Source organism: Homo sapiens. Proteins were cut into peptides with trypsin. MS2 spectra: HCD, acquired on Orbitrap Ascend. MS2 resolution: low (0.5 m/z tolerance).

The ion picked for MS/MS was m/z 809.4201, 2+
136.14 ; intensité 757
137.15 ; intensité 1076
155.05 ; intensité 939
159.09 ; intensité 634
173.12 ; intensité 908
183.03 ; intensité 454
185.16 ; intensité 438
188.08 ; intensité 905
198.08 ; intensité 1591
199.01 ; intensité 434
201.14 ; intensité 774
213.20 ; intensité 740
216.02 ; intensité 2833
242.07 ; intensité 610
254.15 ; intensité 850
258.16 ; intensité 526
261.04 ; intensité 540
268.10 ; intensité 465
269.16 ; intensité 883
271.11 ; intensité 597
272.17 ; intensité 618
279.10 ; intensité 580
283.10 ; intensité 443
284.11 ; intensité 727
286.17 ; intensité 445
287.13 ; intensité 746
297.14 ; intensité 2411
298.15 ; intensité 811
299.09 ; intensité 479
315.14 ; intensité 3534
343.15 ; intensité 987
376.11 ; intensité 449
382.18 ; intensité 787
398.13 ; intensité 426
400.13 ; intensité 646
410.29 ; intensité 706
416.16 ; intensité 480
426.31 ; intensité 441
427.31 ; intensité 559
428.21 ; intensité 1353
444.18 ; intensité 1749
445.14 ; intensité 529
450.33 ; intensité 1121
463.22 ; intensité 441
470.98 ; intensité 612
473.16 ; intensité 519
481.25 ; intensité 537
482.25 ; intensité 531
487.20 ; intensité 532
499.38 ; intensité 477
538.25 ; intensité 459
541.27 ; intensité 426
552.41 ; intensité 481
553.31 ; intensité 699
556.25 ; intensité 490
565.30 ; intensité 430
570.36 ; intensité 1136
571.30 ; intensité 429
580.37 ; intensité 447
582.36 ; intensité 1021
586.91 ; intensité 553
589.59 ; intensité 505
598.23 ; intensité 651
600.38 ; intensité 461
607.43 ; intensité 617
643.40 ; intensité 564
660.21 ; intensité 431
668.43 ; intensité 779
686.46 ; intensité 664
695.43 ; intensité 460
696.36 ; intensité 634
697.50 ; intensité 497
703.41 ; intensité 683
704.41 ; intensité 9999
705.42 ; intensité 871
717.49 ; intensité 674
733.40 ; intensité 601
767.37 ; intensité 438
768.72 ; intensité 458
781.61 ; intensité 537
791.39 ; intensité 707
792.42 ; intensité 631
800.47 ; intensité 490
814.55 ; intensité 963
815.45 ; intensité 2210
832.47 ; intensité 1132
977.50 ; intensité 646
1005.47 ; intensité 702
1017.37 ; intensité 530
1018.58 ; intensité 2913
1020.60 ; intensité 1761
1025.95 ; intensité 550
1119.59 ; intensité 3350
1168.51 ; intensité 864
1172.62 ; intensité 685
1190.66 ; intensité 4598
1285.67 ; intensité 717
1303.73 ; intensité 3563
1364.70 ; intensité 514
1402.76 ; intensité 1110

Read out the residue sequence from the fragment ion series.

In neutral form, the 2+ precursor at m/z 809.4201 has a mass of 1616.826 Da.

Take water plus a proton (19.018) as the start and read the y series from the C-terminus:
y? 155.05: +136.03 = a gap that this step does not resolve
y? 242.07: +87.02 = S
y? 343.15: +101.08 = T
y? 444.18: +101.03 = T
y? 607.43: +163.25 = Y
y? 704.41: +96.98 = P
y? 832.47: +128.06 = K/Q
y? 1018.58: +186.11 = W
y? 1119.59: +101.01 = T
y? 1190.66: +71.07 = A
y? 1303.73: +113.07 = L/I
y? 1402.76: +99.03 = V
Step from the last y ion to MH+: 215.07 = a mass that would fit K/Q + S, or N + T

b series, N-terminal end first, starting from the mass of a proton (1.007):
b2 216.02: +215.01 = a mass that would fit K/Q + S, or N + T
b3 315.14: +99.12 = V
b4 428.21: +113.07 = L/I
b5 499.38: +71.17 = A
b6 600.38: +101.00 = T

Partial sequence: <gap 215.01>VLATW(K/Q)PYTTS<gap 136.03>. L = Leu or Ile.

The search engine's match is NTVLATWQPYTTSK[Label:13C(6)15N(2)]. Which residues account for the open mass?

215.01 = NT (calculated 215.091)
136.03 = K[Label:13C(6)15N(2)] (calculated 136.109)
Whole peptide: calculated 1616.829 Da, measured 1616.826.

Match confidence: 99%
Ion assignments: 155.05 = y1, 242.07 = y2, 343.15 = y3, 444.18 = y4, 607.43 = y5, 704.41 = y6, 832.47 = y7, 1018.58 = y8, 1119.59 = y9, 1190.66 = y10, 1303.73 = y11, 1402.76 = y12, 216.02 = b2, 315.14 = b3, 428.21 = b4, 499.38 = b5, 600.38 = b6, 137.15 = y1-H2O, 426.31 = y4-H2O, 427.31 = y4-NH3, 686.46 = y6-H2O, 814.55 = y7-H2O, 815.45 = y7-NH3, 1172.62 = y10-H2O, 1285.67 = y11-H2O, 198.08 = b2-H2O, 297.14 = b3-H2O, 410.29 = b4-H2O, 481.25 = b5-H2O, 582.36 = b6-H2O, 188.08 = a2, 287.13 = a3, 136.14 = imm Y, 159.09 = imm W, 445.14 = y4 isotope, 705.42 = y6 isotope